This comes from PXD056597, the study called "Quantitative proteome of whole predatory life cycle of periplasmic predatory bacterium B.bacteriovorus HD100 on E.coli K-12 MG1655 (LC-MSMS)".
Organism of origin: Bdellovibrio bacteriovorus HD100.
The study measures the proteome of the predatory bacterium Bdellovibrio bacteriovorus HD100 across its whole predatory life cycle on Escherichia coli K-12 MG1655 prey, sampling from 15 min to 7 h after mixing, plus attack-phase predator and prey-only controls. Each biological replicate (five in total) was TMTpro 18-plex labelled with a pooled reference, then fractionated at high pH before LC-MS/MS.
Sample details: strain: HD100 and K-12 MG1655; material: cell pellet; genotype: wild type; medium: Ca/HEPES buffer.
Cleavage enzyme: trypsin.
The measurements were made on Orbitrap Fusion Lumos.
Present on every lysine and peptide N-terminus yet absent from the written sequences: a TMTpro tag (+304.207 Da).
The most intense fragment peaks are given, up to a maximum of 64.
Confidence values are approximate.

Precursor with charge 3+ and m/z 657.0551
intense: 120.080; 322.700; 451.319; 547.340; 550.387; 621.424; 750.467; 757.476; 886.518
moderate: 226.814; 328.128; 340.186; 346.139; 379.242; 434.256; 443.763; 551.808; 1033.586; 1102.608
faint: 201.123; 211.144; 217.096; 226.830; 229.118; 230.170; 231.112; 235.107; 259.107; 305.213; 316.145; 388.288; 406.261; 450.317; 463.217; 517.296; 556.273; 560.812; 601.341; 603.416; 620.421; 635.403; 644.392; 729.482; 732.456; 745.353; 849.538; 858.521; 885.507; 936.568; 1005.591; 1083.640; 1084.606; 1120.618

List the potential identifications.
1) ELPLEFSVEAVK (confident)

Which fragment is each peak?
{"b2": 547.340, "y1": 451.319, "b5": 886.518, "b4": 757.476, "y2": 550.387, "y3": 621.424, "y4": 750.467, "imm F": 120.080, "b7-H2O": 1102.608, "b1": 434.256, "int. PLE": 340.186, "b6": 1033.586, "b7": 1120.618, "y4-H2O": 732.456, "a4": 729.482, "int. VE": 229.118, "int. FS-H2O": 217.096, "y5": 849.538, "y6": 936.568, "intact tag": 305.213, "a5": 858.521, "b3": 644.392, "int. FS": 235.107, "int. LP": 211.144, "int. VE-CO": 201.123, "int. EFSV": 463.217, "a6": 1005.591, "y7": 1083.640, "a1": 406.261, "y3-H2O": 603.416}

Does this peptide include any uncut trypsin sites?
Count: 0.

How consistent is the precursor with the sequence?
Referenced to the computed m/z of 657.0549, the error is +0.3 ppm.

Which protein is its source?
ABC transporter permease (sufB, Q6MRA6), residues 463 to 474.

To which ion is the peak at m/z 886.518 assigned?
m/z 886.518 is due to b5, that is, the first 5 residues (ELPLE), charge 1+.